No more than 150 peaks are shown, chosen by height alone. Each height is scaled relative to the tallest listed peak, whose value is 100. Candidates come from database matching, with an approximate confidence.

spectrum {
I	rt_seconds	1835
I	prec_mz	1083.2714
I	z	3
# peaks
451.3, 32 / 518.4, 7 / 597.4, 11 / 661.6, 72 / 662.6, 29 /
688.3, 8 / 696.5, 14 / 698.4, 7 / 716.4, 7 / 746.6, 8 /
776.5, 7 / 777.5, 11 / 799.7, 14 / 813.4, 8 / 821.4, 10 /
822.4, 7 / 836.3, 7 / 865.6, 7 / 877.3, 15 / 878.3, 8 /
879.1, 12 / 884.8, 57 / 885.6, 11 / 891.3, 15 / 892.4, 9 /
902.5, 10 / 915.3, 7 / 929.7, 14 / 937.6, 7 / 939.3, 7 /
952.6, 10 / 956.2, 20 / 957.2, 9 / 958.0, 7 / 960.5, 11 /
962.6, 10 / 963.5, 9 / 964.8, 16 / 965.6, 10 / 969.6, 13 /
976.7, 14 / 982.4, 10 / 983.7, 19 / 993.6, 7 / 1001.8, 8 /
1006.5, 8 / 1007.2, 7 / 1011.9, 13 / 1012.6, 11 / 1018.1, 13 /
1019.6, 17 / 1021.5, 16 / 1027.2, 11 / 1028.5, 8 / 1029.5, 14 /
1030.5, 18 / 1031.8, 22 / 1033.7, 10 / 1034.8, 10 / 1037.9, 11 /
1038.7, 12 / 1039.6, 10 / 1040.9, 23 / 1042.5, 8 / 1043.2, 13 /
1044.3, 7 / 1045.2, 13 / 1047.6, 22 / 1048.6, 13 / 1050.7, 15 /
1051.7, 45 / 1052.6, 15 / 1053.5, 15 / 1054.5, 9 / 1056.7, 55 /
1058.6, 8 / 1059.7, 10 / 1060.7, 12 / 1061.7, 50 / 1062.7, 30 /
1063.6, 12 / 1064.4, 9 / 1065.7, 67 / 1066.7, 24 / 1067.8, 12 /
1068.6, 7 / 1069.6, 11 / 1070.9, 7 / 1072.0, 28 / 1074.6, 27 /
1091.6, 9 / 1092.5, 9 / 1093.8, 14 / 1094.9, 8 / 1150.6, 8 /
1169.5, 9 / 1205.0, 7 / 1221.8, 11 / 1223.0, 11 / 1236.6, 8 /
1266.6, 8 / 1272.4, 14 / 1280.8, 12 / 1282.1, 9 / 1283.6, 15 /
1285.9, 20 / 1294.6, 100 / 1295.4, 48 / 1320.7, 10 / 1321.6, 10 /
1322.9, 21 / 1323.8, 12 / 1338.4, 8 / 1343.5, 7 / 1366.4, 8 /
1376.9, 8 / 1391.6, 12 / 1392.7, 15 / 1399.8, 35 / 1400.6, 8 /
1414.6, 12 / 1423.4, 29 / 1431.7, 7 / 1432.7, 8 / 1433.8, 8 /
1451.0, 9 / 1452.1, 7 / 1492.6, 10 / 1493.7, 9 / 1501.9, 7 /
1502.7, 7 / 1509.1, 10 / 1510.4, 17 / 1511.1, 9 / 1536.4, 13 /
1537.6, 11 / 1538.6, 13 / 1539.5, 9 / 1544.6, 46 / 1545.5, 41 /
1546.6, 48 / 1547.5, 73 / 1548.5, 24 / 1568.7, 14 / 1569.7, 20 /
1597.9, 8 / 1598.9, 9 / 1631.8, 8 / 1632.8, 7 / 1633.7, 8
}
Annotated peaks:
451.3 → y1 +K[+304.2071]
661.6 → y3 +PL
1093.8 → y4 +K[+304.2071]
1221.8 → y5 +Q
1322.9 → y6 +T
1451.0 → y7 +Q
1597.9 → y8 +F
964.8 → y12^2
518.4 → b2 +[+304.2071]-VN
777.5 → b5 +STA
962.6 → b7 +NA
1091.6 → b8 +E
1320.7 → b10 +TQ
1391.6 → b11 +A
696.5 → b11^2
1294.6 → b19^2
662.6 → y3+i
1094.9 → y4+i
1321.6 → b10+i
1323.8 → y6+i
1452.1 → y7+i
1598.9 → y8+i
Hits: {"[+304.2071]-VNSTANAETQATSAFQTQK[+304.2071]PLK[+304.2071]": "secure"}
Elemental formula: C123[13C]21H238N32[15N]6O45 | Bonds covered: 13 of 21 | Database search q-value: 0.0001 | Protein match: Retinoblastoma-associated protein (RB1, P06400) | Precursor neutral mass: 3246.792 Da

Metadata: organism=Homo sapiens. Conditions of this sample: strain: HEK293T; material: cultured cells; extract: AHA-labelled newly synthesized proteins, streptavidin enrichment. Protein digestion was performed with trypsin. How were the spectra acquired? On Orbitrap Fusion Lumos, using CID. The fragment scans are low resolution (about ±0.5 m/z).